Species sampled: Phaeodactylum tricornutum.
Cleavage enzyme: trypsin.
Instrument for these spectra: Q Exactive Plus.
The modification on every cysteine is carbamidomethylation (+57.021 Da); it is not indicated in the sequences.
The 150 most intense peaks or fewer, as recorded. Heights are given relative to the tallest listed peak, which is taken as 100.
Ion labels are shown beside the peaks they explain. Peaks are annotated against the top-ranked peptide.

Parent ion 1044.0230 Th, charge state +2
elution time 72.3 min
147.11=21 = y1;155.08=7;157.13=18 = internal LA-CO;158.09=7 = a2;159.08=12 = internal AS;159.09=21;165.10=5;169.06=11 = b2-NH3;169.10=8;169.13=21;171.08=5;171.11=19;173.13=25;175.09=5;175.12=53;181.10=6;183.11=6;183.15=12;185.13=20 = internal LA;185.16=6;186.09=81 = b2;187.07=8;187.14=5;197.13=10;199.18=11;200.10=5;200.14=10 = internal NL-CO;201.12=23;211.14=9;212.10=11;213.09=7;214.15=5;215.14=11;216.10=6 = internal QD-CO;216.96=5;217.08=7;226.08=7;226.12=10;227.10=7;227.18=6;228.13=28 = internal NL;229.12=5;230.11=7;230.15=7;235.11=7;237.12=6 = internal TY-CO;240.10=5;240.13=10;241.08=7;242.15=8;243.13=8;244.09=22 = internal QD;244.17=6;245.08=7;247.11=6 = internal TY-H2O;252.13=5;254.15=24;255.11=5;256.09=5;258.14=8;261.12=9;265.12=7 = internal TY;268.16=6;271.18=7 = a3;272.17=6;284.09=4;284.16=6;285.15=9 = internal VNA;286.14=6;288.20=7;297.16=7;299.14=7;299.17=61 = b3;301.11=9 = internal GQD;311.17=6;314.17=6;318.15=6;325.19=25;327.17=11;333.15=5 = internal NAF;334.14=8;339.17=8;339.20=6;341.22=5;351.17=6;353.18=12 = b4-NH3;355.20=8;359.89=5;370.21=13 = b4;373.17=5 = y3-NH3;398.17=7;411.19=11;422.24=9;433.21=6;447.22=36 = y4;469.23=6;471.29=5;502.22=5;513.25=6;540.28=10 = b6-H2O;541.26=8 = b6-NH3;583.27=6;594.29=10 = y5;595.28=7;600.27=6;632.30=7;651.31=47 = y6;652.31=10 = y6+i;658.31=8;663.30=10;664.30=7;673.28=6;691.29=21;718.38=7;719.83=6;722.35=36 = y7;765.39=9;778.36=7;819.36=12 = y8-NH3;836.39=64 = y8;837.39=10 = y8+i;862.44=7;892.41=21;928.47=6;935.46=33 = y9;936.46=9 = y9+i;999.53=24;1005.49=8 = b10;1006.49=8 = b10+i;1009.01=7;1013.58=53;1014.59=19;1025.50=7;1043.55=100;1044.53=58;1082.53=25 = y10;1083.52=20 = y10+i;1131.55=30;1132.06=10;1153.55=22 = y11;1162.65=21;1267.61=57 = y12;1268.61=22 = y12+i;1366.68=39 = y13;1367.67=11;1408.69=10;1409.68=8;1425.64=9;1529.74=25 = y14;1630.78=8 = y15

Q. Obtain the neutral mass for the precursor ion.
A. The value is 2086.031 Da, the product of (m/z − 1.00728) and 2.

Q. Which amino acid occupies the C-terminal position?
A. The residue is lysine (K).

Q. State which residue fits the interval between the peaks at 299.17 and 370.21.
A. The difference is 71.04, which corresponds to alanine (A), residue mass 71.04.

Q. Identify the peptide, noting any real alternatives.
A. ANLASTYVNAFVNAGFGQDK
Conf.: 90%